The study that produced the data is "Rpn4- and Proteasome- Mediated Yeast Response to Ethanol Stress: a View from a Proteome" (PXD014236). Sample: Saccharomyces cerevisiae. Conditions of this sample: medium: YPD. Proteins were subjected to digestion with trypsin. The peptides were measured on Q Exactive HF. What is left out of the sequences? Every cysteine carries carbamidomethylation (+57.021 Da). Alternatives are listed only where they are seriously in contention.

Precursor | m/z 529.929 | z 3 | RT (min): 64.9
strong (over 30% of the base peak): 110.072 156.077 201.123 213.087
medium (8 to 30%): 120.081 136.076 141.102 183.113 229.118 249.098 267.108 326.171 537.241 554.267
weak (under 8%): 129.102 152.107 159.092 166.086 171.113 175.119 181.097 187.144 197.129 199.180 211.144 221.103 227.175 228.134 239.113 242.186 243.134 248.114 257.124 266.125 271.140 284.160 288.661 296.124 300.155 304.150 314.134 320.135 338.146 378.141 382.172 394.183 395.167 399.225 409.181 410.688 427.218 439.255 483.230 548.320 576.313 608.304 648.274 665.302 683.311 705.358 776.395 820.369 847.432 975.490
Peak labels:
110.07	H immonium
156.08	y1
199.18	internal LI-CO
201.12	a2
213.09	internal PD
227.18	internal LI
229.12	b2
257.12	internal QQ
266.13	y2-H2O
267.11	y2-NH3
271.14	internal AAQ
296.12	internal TPD-H2O
314.13	internal TPD
320.14	internal HEA-H2O
326.17	internal PDL
338.15	internal HEA
394.18	y3-H2O
395.17	y3-NH3
399.23	a4
409.18	internal HEAA
410.69	y7 2+
427.22	b4
439.26	internal PDLI
483.23	y4
537.24	y5-NH3
554.27	y5
576.31	internal PDLIH
665.30	y6-H2O
683.31	y6
705.36	internal PDLIHE
820.37	y7
Peptide call: DLTPDLIHEAAQQH - confident, 98%
Molecular formula: C68H106N20O24
Matched intensity: 74%
From protein: Dihydroorotase (URA4, P20051)
Neutral mass: 1586.765 Da